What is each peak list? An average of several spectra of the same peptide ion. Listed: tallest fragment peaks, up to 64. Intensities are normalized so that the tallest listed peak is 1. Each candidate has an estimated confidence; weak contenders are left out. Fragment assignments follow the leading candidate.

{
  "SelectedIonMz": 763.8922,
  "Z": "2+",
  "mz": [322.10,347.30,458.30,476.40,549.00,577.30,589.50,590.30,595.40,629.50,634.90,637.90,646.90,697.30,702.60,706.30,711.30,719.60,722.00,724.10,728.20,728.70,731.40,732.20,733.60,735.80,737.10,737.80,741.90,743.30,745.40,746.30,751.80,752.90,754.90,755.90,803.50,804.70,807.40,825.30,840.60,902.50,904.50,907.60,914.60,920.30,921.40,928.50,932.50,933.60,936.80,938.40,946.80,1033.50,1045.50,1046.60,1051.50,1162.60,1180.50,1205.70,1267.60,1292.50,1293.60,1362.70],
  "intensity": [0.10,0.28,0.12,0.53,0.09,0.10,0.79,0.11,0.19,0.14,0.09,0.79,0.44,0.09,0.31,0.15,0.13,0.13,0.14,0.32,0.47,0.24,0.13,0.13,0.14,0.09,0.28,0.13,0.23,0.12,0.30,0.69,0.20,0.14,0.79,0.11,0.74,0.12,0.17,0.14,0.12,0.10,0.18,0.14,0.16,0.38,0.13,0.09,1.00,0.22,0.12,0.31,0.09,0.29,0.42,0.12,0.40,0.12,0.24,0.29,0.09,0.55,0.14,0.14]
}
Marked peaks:
mz,ion
347.30,y3
476.40,y4
589.50,y5
702.60,y6
803.50,y7
932.50,y8
1045.50,y9
1205.70,y10
1292.50,y11
646.90,y11^2
728.20,y12^2
322.10,b3
595.40,b5
724.10,b6
825.30,b7
938.40,b8
1051.50,b9
1180.50,b10
1267.60,b11
914.60,y8-18
577.30,b5-18
706.30,b6-18
807.40,b7-18
1033.50,b9-18
1162.60,b10-18
1362.70,b12-18
754.90,precursor-18^2
933.60,y8+i
1046.60,y9+i
1293.60,y11+i
Sequence: AYSC(cam)LETIIESLK
Estimated probability: 0.99
Next best: n/a
PTMs: carbamidomethylation on C4 | Chemical formula: C67H111N15O23S | Theoretical neutral mass: 1525.7698 Da | Explained intensity: 62% | Source protein: Probable ubiquitin fusion degradation protein C12B10.01c (SPAC12B10.01c, Q10435) | Residues: 563-575 | Order not fixed by the main ion series: L12-K13

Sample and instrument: The specimen is from Schizosaccharomyces pombe. Fragmentation technique: CID. Fragment masses are of low resolution, good to about 0.5 m/z.